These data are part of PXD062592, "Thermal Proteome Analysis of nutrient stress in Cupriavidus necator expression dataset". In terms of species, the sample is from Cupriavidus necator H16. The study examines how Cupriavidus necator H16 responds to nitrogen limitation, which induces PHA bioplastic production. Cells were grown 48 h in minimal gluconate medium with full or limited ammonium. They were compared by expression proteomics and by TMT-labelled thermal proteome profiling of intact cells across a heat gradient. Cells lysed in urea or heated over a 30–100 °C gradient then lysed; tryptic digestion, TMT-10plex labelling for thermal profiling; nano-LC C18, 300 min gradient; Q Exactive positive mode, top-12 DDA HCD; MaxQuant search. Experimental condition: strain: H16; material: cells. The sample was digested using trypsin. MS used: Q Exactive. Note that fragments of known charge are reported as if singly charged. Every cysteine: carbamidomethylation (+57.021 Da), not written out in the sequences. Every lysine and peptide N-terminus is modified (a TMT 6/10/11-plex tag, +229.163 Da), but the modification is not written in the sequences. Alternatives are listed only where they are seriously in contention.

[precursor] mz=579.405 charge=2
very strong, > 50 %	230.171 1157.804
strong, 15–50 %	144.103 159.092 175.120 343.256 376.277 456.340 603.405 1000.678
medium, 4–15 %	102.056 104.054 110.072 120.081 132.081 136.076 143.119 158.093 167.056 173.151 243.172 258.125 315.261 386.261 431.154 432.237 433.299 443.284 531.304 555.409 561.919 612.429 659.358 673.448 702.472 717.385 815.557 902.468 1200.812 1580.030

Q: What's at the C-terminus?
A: The residue is lysine (K).

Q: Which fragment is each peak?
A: {"376.28": "y1", "433.30": "y2", "603.41": "y4", "702.47": "y5", "815.56": "y6", "343.26": "b1", "456.34": "b2", "555.41": "b3", "612.43": "b4", "315.26": "a1", "1157.80": "precursor", "230.17": "cleaved tag"}

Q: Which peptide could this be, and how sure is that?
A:
1) LLVGLGK | highly likely

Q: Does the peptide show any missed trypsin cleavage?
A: None.